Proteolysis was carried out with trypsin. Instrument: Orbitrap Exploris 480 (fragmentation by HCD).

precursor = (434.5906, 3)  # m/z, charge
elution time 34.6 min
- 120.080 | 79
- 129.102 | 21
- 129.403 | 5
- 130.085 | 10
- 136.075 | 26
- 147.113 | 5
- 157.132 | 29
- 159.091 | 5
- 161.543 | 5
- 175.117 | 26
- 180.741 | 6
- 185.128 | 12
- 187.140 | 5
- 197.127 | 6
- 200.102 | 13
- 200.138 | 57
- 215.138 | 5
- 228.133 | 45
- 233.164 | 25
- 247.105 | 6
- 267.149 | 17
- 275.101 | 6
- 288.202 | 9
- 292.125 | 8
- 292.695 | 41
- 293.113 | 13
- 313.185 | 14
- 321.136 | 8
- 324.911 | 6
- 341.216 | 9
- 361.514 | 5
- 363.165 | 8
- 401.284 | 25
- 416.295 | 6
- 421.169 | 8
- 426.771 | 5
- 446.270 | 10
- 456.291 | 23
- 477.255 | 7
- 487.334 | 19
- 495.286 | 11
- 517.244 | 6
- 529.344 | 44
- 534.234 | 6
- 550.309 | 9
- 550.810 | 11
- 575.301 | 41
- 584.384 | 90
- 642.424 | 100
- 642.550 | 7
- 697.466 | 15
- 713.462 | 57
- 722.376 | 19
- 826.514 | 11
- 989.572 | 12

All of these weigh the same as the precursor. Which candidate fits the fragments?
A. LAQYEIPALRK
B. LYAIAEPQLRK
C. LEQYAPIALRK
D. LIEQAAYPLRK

Answer: A (LAQYEIPALRK). Per candidate, the matched b and y ions number 11 for A, 2 for B, 4 for C and 2 for D.

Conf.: 99%
Peak assignments:
  129.102 y1-H2O
  130.085 y1-NH3
  136.075 Y immonium
  147.113 y1
  157.132 a2
  185.128 b2
  200.138 y3-NH3++
  292.695 y5++
  313.185 b3
  363.165 int. AQY
  416.295 y3
  421.169 int. QYE
  487.334 y4
  495.286 y8++
  550.309 y9-H2O++
  550.810 y9-NH3++
  584.384 y5
  697.466 y6
  826.514 y7
  989.572 y8